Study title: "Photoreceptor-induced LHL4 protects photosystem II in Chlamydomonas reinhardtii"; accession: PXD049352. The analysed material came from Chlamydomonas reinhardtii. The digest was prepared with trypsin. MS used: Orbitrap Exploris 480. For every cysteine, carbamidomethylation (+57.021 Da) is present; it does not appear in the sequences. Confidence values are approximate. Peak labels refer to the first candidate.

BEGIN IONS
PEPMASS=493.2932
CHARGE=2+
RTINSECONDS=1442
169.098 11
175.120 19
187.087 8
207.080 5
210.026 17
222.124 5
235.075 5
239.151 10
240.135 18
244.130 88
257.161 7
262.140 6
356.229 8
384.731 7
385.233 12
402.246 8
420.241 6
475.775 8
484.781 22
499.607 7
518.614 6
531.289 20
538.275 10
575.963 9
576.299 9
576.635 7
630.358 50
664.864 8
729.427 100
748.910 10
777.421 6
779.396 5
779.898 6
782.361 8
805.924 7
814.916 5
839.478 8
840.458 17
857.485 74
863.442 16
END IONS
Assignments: 175.12 [y1]; 402.25 [y3]; 531.29 [y4]; 630.36 [y5]; 729.43 [y6]; 857.49 [y7]; 257.16 [b2]; 356.23 [b3]; 839.48 [y7-H2O]; 840.46 [y7-NH3]; 420.24 [y7-H2O++]; 239.15 [b2-H2O]; 240.14 [b2-NH3]; 484.78 [p-NH3++]
Sequence: KQVVELNR (firm)
PTMs: none
Mass error: +0.2 ppm
Bond coverage: 6 of 7
Protein match: Photosystem II reaction center protein L (psbL, P32974)
Position in protein: 8-15
Peptide ends: one end was not made by the enzyme
Residues whose order the peaks leave open: L6-N7